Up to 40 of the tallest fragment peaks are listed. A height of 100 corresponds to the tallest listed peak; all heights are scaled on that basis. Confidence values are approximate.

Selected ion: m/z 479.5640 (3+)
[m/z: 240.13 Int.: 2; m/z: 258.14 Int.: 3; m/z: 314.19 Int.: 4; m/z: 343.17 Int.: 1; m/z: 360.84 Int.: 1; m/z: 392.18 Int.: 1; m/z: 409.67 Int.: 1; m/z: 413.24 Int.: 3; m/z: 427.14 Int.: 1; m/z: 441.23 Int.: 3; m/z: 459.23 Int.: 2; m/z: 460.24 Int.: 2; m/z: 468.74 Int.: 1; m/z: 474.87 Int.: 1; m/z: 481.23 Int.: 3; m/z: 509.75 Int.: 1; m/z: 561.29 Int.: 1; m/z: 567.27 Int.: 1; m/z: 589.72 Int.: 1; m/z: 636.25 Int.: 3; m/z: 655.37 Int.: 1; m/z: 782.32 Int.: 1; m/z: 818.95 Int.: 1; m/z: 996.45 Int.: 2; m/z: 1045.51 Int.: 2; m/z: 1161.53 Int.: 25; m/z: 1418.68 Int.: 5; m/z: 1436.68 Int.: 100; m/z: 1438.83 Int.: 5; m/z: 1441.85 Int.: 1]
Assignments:
782.32: y6
996.45: y7 +K[hydroxyisobutyryl]
441.23: b3 +RFH
655.37: b4 +K[hydroxyisobutyryl]
459.23: b6^2 +FD
1161.53: b8 +ED
258.14: y2-H2O
413.24: a3
1436.68: precursor
Peptide call: RFHK[hydroxyisobutyryl]FDEDEK
Probability: 90%
Chemical formula: C64H93N17O21
Calculated mass: 1435.6732 Da
Mass error: -2.1 ppm
Cleavages seen: 4 of 9
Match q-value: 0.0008
From protein: Glycerol-3-phosphate dehydrogenase, mitochondrial (Gpd2, Q64521)
Residues: 631-640
Order not fixed by the main ion series: R1-H3, F5-D6, E7-D8, E9-K10

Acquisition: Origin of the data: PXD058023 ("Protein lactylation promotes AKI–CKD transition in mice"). Organism(s): Mus musculus. The sample: material: kidney. Digestion: trypsin. Run on timsTOF Pro. Fragments with a clear isotope pattern were recalculated as singly charged ions.